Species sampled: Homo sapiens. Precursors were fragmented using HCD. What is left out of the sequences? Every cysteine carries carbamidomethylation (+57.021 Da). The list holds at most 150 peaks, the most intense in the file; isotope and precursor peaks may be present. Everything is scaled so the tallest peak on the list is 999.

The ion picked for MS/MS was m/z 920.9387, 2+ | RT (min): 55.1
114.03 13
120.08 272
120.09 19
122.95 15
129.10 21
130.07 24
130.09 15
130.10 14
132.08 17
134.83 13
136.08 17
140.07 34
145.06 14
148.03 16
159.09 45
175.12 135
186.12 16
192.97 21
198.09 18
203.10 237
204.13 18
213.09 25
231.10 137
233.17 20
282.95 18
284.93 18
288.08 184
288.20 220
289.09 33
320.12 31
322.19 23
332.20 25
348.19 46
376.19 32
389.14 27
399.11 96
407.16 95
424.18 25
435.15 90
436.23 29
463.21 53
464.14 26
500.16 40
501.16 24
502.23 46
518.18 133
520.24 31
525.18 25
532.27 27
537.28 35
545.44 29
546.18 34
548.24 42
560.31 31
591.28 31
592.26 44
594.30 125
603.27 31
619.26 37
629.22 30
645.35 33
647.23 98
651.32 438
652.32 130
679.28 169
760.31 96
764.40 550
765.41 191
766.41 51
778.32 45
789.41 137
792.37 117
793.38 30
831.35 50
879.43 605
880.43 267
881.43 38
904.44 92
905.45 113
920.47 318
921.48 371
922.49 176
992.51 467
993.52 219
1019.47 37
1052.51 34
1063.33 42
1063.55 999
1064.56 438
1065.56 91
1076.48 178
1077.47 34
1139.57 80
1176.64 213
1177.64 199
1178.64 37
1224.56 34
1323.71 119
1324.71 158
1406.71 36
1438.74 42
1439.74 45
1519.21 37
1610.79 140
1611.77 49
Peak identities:
175.12 y1+ +R
322.19 y2+ +F
436.23 y3+ +N
537.28 y4+ +T
594.30 y5+ +G
651.32 y6+ +G
764.40 y7+ +L
879.43 y8+ +D
992.51 y9+ +L
1063.55 y10+ +A
532.27 y10++
1176.64 y11+ +L
1323.71 y12+ +F
1438.74 y13+ +D
1610.79 y15+ +N[+0.9840]G
231.10 b2+ +TE
518.18 b5+ +N[+0.9840]GD
778.32 b7+ +FL
213.09 b2-H2O+
500.16 b5-H2O+
647.23 b6-H2O+
760.31 b7-H2O+
831.35 b8-H2O+
203.10 a2+
288.08 internal-N[+0.9840]GD
320.12 internal-GDF
376.19 internal-DFL
435.15 internal-N[+0.9840]GDF
120.08 immonium F
289.09 internal-N[+0.9840]GD M+1
501.16 b5-H2O+ M+1
652.32 y6+ M+1
765.41 y7+ M+1
766.41 y7+ M+2
880.43 y8+ M+1
881.43 y8+ M+2
993.52 y9+ M+1
1064.56 y10+ M+1
1065.56 y10+ M+2
1177.64 y11+ M+1
1178.64 y11+ M+2
1324.71 y12+ M+1
1439.74 y13+ M+1
Sequence: TEN[+0.9840]GDFLALDLGGTNFR
Chance of being right: 0.99
Other possibilities: nothing close
Elemental formula: C80H121N21O29
Theoretical neutral mass: 1839.8639 Da
Bond coverage: 14 of 16
Species: Homo sapiens
Precursor neutral mass: 1839.863 Da